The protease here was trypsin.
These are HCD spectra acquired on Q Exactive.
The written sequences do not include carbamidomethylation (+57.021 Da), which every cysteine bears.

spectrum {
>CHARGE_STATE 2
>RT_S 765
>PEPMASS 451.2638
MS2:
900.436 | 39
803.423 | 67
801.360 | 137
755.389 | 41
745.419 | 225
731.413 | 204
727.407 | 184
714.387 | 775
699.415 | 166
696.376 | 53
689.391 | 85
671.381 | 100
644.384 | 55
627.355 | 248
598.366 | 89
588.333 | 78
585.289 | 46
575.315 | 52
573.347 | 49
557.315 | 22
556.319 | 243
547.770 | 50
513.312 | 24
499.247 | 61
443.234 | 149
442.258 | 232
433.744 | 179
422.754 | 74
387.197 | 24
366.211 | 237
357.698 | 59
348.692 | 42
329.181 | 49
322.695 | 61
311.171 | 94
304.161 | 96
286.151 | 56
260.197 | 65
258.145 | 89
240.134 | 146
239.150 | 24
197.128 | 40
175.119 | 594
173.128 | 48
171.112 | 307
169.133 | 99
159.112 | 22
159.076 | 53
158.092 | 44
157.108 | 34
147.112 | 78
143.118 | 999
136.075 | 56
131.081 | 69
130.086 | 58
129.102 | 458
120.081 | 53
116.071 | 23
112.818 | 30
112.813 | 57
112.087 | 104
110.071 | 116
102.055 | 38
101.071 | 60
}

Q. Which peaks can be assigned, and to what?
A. 175.12 = y1 +R; 304.16 = y2 +E; 573.35 = y4 +IR; 644.38 = y5 +A; 322.70 = y5^2; 731.41 = y6 +S; 366.21 = y6^2; 422.75 = y7^2 +L; 171.11 = b2 +GL; 258.15 = b3 +S; 329.18 = b4 +A; 598.37 = b6 +IR; 727.41 = b7 +E; 157.11 = y1-H2O; 158.09 = y1-NH3; 286.15 = y2-H2O; 443.23 = y3-NH3; 556.32 = y4-NH3; 627.36 = y5-NH3; 714.39 = y6-NH3; 357.70 = y6-NH3^2; 240.13 = b3-H2O; 311.17 = b4-H2O; 143.12 = a2; 699.42 = a7; 131.08 = internal SA-CO; 159.08 = internal SA; 102.06 = E immonium; 112.09 = R-NH3 immonium

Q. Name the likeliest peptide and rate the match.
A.
- GLSAIRER (confidence 99%)